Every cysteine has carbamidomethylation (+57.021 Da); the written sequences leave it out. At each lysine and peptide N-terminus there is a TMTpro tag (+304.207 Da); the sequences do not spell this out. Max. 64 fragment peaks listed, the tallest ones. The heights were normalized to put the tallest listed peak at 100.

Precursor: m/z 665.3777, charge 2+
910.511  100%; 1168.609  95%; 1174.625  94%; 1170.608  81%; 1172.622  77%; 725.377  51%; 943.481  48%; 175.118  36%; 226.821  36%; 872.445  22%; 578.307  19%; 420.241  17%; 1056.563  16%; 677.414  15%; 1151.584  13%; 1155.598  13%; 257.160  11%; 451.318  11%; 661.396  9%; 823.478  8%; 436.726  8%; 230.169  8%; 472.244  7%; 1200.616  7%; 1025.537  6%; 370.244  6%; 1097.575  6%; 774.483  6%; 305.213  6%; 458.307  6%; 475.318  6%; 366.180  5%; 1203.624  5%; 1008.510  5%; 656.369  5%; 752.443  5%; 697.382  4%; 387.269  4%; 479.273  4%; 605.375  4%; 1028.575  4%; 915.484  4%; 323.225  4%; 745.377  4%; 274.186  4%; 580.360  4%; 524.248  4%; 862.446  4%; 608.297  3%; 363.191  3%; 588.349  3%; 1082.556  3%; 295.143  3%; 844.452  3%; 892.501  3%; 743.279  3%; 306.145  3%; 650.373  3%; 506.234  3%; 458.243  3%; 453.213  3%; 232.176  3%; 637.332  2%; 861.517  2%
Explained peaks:
175.118: y1
274.186: y2
387.269: y3
458.307: y4
605.375: y5
752.443: y6
823.478: y7
910.511: y8
420.241: b1
578.307: b3
725.377: b4
872.445: b5
943.481: b6
1056.563: b7
257.160: y2-NH3
370.244: y3-NH3
588.349: y5-NH3
892.501: y8-H2O
479.273: a2
697.382: a4
844.452: a5
915.484: a6
1028.575: a7
656.369: parent-H2O²⁺
306.145: SAF internal
366.180: AFF internal
453.213: SAFF internal
305.213: cleaved tag
Best match: DSAFFALVR
Estimated probability: 99%
Protein's organism: Bdellovibrio bacteriovorus; Measured neutral mass: 1328.741 Da; Order not shown by the fragments: none
Likely interfering peptide: VAWLSDTAGLPEK (3+), giving y1 451.318, b2 475.318, y2 580.360, b3 661.396, y3 677.414, b4 774.483, b5 861.517

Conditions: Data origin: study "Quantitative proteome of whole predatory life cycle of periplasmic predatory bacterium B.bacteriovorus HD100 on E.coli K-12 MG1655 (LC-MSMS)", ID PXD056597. The analysed material came from Bdellovibrio bacteriovorus HD100. Sample details: strain: HD100 and K-12 MG1655; material: cell pellet; genotype: wild type; medium: Ca/HEPES buffer. Peptides were produced with trypsin as the protease. The instrument was Orbitrap Fusion Lumos.